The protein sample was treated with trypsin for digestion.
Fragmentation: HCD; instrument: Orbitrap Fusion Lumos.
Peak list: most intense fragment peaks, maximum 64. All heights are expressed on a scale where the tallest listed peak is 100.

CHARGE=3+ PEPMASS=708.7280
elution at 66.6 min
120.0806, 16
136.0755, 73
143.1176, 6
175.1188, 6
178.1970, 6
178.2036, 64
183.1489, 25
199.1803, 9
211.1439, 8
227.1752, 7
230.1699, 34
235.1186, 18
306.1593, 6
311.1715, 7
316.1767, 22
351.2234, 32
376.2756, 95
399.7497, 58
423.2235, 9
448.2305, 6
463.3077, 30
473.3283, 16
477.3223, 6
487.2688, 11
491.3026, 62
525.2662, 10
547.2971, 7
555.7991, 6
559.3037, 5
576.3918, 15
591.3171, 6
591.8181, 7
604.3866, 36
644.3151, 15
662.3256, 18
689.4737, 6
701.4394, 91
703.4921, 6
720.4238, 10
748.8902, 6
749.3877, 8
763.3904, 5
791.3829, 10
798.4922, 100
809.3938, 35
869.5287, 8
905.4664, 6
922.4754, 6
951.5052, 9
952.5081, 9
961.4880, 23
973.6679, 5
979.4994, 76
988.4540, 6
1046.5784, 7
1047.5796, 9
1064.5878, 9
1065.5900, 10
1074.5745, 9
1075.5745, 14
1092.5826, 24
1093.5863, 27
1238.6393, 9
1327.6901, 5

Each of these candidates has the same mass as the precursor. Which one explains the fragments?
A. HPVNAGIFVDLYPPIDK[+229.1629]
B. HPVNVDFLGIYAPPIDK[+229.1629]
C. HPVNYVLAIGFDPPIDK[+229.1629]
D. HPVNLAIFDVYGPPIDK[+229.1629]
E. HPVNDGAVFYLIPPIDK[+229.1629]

Choice B (HPVNVDFLGIYAPPIDK[+229.1629]). b and y ion matches: 9 for A, 16 for B, 11 for C, 9 for D and 9 for E.

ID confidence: 99%
Annotation:
120.0806 F immonium
136.0755 Y immonium
183.1489 int. PI-CO
211.1439 int. PI
230.1699 intact tag
235.1186 b2
311.1715 int. PVN
316.1767 b3-H2O
351.2234 y4++
376.2756 y1
399.7497 y5++
423.2235 int. PPID
448.2305 b4
491.3026 y2
525.2662 int. PVNVD
547.2971 b5
604.3866 y3
644.3151 b6-H2O
662.3256 b6
701.4394 y4
791.3829 b7-H2O
798.4922 y5
809.3938 b7
869.5287 y6
922.4754 b8
951.5052 a9
952.5081 a9 isotope
961.4880 b9-H2O
979.4994 b9
1064.5878 a10
1065.5900 a10 isotope
1074.5745 b10-H2O
1092.5826 b10
1093.5863 b10 isotope